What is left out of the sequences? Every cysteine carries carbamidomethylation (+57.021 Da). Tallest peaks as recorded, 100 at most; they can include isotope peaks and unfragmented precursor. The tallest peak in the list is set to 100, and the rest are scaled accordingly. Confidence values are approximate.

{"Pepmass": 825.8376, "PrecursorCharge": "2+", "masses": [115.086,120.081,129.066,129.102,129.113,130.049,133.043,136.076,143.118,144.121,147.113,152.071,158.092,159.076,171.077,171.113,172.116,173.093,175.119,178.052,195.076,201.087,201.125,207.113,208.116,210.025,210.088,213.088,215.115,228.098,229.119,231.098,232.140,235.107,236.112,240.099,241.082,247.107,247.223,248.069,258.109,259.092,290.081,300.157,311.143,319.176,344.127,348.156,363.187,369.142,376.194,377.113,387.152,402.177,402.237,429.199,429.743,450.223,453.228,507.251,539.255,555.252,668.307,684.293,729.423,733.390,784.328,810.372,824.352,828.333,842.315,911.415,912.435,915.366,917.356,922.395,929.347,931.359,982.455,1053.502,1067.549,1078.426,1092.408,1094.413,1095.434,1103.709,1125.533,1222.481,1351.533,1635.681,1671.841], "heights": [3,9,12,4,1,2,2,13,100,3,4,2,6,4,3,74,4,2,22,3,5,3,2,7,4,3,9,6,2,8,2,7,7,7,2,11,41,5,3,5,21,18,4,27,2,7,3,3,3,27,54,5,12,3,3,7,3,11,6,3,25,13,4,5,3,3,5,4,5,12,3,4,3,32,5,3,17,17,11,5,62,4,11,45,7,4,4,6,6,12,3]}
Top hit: AGDGNCNM[Oxidation]EGRPGSGR, fairly confident, 90%
Modified residues: oxidation on M8
Molecular formula: C60H99N25O26S2
Share of listed intensity explained: 12%
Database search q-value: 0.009
Organism: Mus musculus
Order not fixed by the main ion series: A1-G2, D3-P12
Peak assignments:
mz,ion
129.07,b2
129.11,R immonium
133.04,C(cam) immonium
158.09,y1-NH3
175.12,y1
215.12,y2-NH3
232.14,y2
319.18,y3
376.19,y4

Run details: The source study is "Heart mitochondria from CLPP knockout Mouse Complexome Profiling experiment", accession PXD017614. The sample material stems from Mus musculus. The sample: material: heart mitochondria; extract: digitonin, BN-PAGE gel slices. Digested with trypsin. The peptides were measured on Q Exactive. Peaks come from MaxQuant's processed lists, in which most multiply charged fragments are given as 1+.